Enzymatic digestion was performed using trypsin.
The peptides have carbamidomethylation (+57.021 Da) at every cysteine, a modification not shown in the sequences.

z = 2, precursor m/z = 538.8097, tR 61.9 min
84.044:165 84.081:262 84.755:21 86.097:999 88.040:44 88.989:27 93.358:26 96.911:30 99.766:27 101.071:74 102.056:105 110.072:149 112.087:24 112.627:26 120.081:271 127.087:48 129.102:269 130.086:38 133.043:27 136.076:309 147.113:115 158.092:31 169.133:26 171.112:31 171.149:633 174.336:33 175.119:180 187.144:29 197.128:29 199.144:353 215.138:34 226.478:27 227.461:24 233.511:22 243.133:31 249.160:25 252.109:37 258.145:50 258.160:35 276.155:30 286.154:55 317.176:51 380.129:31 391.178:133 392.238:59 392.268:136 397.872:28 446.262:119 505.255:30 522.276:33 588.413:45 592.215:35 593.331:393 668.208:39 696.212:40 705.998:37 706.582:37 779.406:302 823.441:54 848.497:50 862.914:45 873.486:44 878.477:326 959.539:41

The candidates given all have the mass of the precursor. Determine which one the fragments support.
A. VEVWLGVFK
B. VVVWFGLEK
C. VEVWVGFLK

Option B, VVVWFGLEK. The b and y ion matches total 2 for A, 7 for B and 2 for C.

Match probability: 0.99
Identified fragments: 84.044 imm E-18 | 84.081 imm K-17 | 86.097 imm L/I | 102.056 imm E | 120.081 imm F | 129.102 y1-18 | 130.086 y1-17 | 147.113 y1 | 171.112 int. GL | 171.149 a2 | 199.144 b2 | 215.138 int. LE-28 | 243.133 int. LE | 258.145 y2-18 | 258.160 int. VW-28 | 276.155 y2 | 286.154 int. VW | 391.178 int. WFG | 446.262 y4 | 593.331 y5 | 779.406 y6 | 878.477 y7 | 959.539 y8-18